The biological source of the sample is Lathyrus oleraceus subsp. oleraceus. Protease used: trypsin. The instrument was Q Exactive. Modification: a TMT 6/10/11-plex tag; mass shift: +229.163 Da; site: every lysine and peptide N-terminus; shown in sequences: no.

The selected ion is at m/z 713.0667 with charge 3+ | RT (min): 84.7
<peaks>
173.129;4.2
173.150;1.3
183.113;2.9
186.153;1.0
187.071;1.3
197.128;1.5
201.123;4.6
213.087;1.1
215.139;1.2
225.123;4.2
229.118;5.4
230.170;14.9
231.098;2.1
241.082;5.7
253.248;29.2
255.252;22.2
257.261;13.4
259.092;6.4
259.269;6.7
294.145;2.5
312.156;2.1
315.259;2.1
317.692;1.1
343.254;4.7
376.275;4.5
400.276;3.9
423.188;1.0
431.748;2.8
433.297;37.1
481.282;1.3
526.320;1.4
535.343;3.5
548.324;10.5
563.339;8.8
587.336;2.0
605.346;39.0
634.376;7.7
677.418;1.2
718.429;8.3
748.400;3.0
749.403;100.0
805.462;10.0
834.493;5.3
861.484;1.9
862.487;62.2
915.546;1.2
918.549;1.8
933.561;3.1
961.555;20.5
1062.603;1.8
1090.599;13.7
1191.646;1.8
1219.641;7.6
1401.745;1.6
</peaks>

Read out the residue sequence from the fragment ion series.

The neutral mass of the precursor (m/z 713.0667, 3+) is 2136.178 Da.

y ladder as read from the C-terminus, with water plus a proton (19.018) as the base:
y1 376.275: +357.257 = K(+229.16)
y2 433.297: +57.022 = G
y3 548.324: +115.027 = D
y4 605.346: +57.022 = G
y5 718.429: +113.083 = L/I
y6 805.462: +87.033 = S
y7 918.549: +113.087 = L/I
From the final y ion to the whole peptide (MH+): 1218.64 = a gap (residues unknown)

Take a proton (1.007) as the start and read the b series from the N-terminus:
b1 343.254: +342.247 = L/I with the terminal +229.16
b2 400.276: +57.022 = G
b3 563.339: +163.063 = Y
b4 634.376: +71.037 = A
b5 749.403: +115.027 = D
b6 862.487: +113.084 = L/I
b7 961.555: +99.068 = V
b8 1090.599: +129.044 = E
b9 1219.641: +129.042 = E

matched_peptide = LGYADLVEELSLGDGK; calculated_mass = 2136.172 Da. The mass differences alone cannot distinguish L from I.

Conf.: 99%
Explained peaks:
ion	m/z
LS-28 internal	173.129
LS-18 internal	183.113
AD internal	187.071
LS internal	201.123
DL internal	229.118
cleaved tag	230.170
EE-28 internal	231.098
EE-18 internal	241.082
EE internal	259.092
a1	315.259
b1	343.254
y1	376.275
b2	400.276
y2	433.297
a3	535.343
y3	548.324
b3	563.339
y4-18	587.336
y4	605.346
b4	634.376
y5	718.429
b5	749.403
y6	805.462
a6	834.493
b6	862.487
y7	918.549
a7	933.561
b7	961.555
a8	1062.603
b8	1090.599
a9	1191.646
b9	1219.641
b11-18	1401.745